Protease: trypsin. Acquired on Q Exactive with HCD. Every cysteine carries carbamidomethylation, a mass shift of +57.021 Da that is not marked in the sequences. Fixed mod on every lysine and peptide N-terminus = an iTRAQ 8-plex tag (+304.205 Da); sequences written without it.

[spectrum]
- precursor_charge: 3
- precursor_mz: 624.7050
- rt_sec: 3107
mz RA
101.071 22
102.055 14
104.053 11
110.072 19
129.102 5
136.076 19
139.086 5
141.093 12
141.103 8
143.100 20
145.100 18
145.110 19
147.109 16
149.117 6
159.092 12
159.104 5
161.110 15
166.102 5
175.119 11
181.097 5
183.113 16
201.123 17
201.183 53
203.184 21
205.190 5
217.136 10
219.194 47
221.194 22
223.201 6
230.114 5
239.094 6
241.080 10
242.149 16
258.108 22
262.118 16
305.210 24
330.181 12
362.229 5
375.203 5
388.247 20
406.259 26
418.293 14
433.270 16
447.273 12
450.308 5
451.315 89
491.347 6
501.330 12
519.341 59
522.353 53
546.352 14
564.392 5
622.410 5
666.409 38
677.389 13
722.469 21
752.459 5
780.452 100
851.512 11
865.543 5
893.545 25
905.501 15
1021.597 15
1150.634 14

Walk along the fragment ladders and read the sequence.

The precursor is at m/z 624.7050, its charge is 3+, and its neutral mass is 1871.093 Da.

The y ions, taken from the C-terminus, build up from water plus a proton (19.018):
y1 451.315: +432.297 = K(+304.21)
y2 522.353: +71.038 = A
y4 722.469: +200.116 = a gap that could be L/I + S, or T + V
y5 851.512: +129.043 = E
Last y ion to MH+: 1020.59 = an open gap

Beginning at a proton (1.007), read the b ions from the N-terminus:
b1 406.259: +405.252 = T with the terminal +304.21
b2 519.341: +113.082 = L/I
b3 666.409: +147.068 = F
b4 780.452: +114.043 = N
b5 893.545: +113.093 = L/I
b6 1021.597: +128.052 = Q
b7 1150.634: +129.037 = E

Combined: TLFNLQE[200.116 Da]AK. These steps give only the mass of each gap. L stands for leucine or isoleucine, which have the same mass.

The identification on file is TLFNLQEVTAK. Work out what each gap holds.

200.116: VT, 200.116 by calculation
Peptide mass: 1871.098 Da (calculated).

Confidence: 0.99
Peaks accounted for:
imm(Q): 101.071
imm(E): 102.055
internal-VT-18: 183.113
internal-VT: 201.123
internal-QE-28: 230.114
internal-LQ: 242.149
internal-QE: 258.108
internal-FN: 262.118
cleaved tag: 305.210
internal-LFN: 375.203
b1: 406.259
y1: 451.315
a2: 491.347
b2-18: 501.330
b2: 519.341
y2: 522.353
b3: 666.409
y9(2+): 677.389
y4: 722.469
a4: 752.459
b4: 780.452
y5: 851.512
a5: 865.543
b5: 893.545
b6: 1021.597
b7: 1150.634